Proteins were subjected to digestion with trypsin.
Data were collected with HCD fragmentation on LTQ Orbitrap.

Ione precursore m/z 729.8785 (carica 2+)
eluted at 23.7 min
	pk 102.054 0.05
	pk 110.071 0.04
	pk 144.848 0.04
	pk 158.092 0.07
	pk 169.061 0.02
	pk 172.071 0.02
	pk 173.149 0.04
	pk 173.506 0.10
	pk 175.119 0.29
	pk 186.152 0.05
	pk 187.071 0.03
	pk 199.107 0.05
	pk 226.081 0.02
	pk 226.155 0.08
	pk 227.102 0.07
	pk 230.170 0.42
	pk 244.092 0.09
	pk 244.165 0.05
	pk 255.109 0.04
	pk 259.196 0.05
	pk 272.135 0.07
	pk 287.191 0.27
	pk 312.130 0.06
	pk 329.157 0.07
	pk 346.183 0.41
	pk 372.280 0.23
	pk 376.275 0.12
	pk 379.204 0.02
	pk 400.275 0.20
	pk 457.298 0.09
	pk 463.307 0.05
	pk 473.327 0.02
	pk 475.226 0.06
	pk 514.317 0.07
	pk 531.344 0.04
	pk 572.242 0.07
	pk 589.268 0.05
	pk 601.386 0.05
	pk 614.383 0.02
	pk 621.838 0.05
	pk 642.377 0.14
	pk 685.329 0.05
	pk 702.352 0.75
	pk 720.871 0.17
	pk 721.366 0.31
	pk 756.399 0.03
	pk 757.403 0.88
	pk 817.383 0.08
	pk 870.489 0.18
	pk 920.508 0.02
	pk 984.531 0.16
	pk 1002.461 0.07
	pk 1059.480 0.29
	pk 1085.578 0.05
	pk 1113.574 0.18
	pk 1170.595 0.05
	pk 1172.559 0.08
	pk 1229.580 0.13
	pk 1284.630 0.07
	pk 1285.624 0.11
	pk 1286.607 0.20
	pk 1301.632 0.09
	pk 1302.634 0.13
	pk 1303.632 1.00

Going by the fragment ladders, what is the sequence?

Precursor: m/z 729.8785; charge: 2+; neutral mass: 1457.742 Da.

y ladder (C-terminus first), start = water + proton (19.018):
y1 175.119: +156.101 = R
y3 346.183: +171.064 = a mass that would fit G + N
y4 475.226: +129.043 = E
y5 589.268: +114.042 = N
y6 702.352: +113.084 = L/I
y7 817.383: +115.031 = D
y9 1002.461: +185.078 = a mass that would fit A + N, or G + Q
y10 1059.480: +57.019 = G
y11 1172.559: +113.079 = L/I
Between the last y ion and the whole peptide (MH+): 286.19 = G with the terminal +229.16

Starting from a proton (1.007), the b series reads from the N-terminus:
b1 287.191: +286.184 = G with the terminal +229.16
b2 400.275: +113.084 = L/I
b3 457.298: +57.023 = G
b4 514.317: +57.019 = G
b5 642.377: +128.060 = Q
b6 757.403: +115.026 = D
b7 870.489: +113.086 = L/I
b8 984.531: +114.042 = N
b9 1113.574: +129.043 = E
b10 1170.595: +57.021 = G
b11 1284.630: +114.035 = N
Subtracting water and the last b ion from MH+: 156.11 = R

The peptide assignment is [TMT6plex]-GIGGQDLNEGNR, for which the calculated mass is 1457.743 Da. Telling L from I takes more than these masses.

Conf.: very high, 99%
Marked peaks: b6 = 757.40 | y6 = 702.35 | intact tag = 230.17 | y3 = 346.18 | prec-NH3(2+) = 721.37 | y1 = 175.12 | y10 = 1059.48 | b1 = 287.19 | a2 = 372.28 | b2 = 400.28 | b9 = 1113.57 | b7 = 870.49 | prec-H2O(2+) = 720.87 | b8 = 984.53 | b5 = 642.38 | b11 M+1 = 1285.62 | internal QD = 244.09 | b3 = 457.30 | y11 = 1172.56 | y7 = 817.38 | b4 = 514.32 | y3-NH3 = 329.16 | y5-NH3 = 572.24 | b11 = 1284.63 | y1-NH3 = 158.09 | y2-NH3 = 272.14 | y9 = 1002.46 | y4 = 475.23 | y5 = 589.27 | imm E = 102.05 | a1 = 259.20 | b10 = 1170.60 | a9 = 1085.58 | y6-NH3 = 685.33 | internal EG = 187.07 | internal EG-H2O = 169.06 | internal GN = 172.07 | a5 = 614.38